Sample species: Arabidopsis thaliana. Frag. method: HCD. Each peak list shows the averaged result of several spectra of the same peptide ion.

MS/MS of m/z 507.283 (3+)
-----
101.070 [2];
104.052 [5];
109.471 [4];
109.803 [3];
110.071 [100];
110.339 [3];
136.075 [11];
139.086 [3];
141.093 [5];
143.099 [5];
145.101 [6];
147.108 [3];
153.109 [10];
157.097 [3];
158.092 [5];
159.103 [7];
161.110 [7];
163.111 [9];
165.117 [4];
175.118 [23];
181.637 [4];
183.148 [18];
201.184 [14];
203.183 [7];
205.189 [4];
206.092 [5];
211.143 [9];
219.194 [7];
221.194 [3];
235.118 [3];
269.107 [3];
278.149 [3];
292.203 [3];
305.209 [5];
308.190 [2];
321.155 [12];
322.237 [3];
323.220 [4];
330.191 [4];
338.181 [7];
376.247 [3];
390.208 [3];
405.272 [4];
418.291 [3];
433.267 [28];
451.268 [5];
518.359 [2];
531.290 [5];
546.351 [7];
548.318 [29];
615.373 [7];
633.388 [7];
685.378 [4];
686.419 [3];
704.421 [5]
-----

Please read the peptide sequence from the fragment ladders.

With m/z 507.283 and charge 3+, the precursor has a neutral mass of 1518.827 Da.

y series, read from the C-terminus, starting from water plus a proton (19.018):
y1 175.118: +156.100 = R
y2 338.181: +163.063 = Y
y3 451.268: +113.087 = L/I
y4 548.318: +97.050 = P
y5 685.378: +137.060 = H
From the last y ion to the intact peptide (MH+): 834.46 = residues left unassigned

b ladder from the N-terminus, baseline proton = 1.007:
b1 433.267: +432.260 = Q with the terminal +304.21
b2 546.351: +113.084 = L/I
b3 633.388: +87.037 = S
b4 704.421: +71.033 = A

Across the two ladders, b 704.421 to the complement of y 685.378: 131.04 = M

Record: peptide (+304.21)-QLSAMHPIYR, matched; mass 1518.828 Da, calculated. The masses do not tell L from I, so that choice is not read from the ladders.

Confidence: confident
Matched peaks: 101.070 imm(Q) | 104.052 imm(M) | 110.071 imm(H) | 136.075 imm(Y) | 158.092 y1-NH3+ | 175.118 y1+ | 183.148 int(PI-CO) | 211.143 int(PI) | 235.118 int(HP) | 269.107 int(MH) | 305.209 intact tag | 321.155 y2-NH3+ | 338.181 y2+ | 405.272 a1+ | 433.267 b1+ | 451.268 y3+ | 518.359 a2+ | 531.290 y4-NH3+ | 546.351 b2+ | 548.318 y4+ | 615.373 b3-H2O+ | 633.388 b3+ | 685.378 y5+ | 686.419 b4-H2O+ | 704.421 b4+